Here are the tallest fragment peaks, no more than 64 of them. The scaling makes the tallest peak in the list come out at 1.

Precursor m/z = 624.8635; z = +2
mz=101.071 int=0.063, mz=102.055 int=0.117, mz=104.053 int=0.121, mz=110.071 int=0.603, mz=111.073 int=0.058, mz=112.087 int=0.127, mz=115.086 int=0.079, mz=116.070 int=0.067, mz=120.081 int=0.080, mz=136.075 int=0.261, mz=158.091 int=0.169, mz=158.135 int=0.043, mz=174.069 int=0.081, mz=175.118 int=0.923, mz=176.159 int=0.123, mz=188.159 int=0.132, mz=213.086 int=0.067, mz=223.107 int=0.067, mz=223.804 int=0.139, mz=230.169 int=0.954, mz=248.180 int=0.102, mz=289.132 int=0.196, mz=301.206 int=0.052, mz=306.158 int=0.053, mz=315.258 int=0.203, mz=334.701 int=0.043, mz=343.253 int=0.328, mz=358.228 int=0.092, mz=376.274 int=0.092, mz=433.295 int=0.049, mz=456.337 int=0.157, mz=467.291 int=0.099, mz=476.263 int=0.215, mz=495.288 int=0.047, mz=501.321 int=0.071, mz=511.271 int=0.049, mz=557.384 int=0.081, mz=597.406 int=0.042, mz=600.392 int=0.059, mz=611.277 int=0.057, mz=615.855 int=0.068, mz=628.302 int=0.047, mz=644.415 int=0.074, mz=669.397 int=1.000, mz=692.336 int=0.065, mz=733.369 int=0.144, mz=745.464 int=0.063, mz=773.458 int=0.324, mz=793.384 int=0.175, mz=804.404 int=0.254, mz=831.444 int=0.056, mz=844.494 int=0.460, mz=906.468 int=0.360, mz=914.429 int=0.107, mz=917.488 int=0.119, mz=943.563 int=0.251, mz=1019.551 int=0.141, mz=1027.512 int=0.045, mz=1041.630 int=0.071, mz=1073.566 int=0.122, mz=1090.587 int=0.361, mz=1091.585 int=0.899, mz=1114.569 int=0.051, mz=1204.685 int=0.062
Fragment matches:
m/z 175.118: y1
m/z 306.158: y2
m/z 476.263: y4
m/z 692.336: y6
m/z 793.384: y7
m/z 906.468: y8
m/z 343.253: b1
m/z 456.337: b2
m/z 557.384: b3
m/z 644.415: b4
m/z 773.458: b5
m/z 844.494: b6
m/z 943.563: b7
m/z 158.091: y1-NH3
m/z 289.132: y2-NH3
m/z 315.258: a1
m/z 745.464: a5
m/z 615.855: parent-H2O 2+
m/z 102.055: Imm-E
m/z 104.053: Imm-M
m/z 112.087: Imm-R-NH3
m/z 230.169: whole tag
Match: [TMT6plex]-LLTSEAVMR 99%
Formula: C51[13C]4H98N13[15N]O16S
Monoisotopic mass: 1247.7110 Da
Error: +1.1 ppm
Intensity explained: 47%
Backbone bonds with an ion: 8 of 8
Species: Nematostella vectensis
Measured neutral mass: 1247.712 Da
Stretches of unproven order: none

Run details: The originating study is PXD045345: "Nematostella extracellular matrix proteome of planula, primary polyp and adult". Sample: Nematostella vectensis. Sample conditions: material: decellularized mesoglea (extracellular matrix). The protease used was trypsin. The spectra were recorded on Q Exactive.